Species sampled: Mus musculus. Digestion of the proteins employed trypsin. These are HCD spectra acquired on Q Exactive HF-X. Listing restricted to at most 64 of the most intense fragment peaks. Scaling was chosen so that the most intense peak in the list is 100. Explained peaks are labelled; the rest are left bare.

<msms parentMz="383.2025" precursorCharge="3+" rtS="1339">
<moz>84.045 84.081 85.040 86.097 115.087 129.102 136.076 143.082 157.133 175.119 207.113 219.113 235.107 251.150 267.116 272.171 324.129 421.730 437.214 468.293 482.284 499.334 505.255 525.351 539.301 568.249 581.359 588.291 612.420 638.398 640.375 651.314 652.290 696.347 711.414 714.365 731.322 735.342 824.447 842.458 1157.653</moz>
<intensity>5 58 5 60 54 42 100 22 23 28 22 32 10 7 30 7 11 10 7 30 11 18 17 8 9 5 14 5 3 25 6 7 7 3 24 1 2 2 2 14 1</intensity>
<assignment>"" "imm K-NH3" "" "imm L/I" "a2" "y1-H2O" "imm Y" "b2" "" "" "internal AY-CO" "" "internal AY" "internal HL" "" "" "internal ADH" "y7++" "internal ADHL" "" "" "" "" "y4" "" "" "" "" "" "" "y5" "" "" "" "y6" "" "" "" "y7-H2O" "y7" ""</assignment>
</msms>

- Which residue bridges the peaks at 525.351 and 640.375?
  Observed 115.024, residue mass 115.027, matched to aspartate (D).

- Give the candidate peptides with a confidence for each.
    AAYMADHLKK (prob. 99%)